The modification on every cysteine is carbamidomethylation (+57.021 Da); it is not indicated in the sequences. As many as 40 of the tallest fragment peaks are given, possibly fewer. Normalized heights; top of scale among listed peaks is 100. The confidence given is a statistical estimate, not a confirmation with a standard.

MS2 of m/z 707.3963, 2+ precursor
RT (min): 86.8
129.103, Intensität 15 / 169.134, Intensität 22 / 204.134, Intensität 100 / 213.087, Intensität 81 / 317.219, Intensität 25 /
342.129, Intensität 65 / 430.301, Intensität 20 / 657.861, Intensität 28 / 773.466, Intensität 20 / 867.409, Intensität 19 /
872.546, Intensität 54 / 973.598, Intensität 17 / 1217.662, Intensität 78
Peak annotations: 204.134 [y2 +GK], 317.219 [y3 +I], 430.301 [y4 +L], 872.546 [y8], 973.598 [y9 +T], 1217.662 [y11 +DE], 657.861 [y12++ +P], 129.103 [y1-H2O], 169.134 [a2], 213.087 [int. PD], 342.129 [int. PDE]
Top hit: VPDETVELTLIGK (confident)
Mods: none; Molecular formula: C63H108N14O22; Order not shown by the fragments: D3-E4, V6-T9, G12-K13

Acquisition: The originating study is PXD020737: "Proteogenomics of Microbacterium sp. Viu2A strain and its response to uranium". Sample from Microbacterium sp. The sample: strain: Viu2A. Proteolysis: trypsin. The instrument was Q Exactive HF.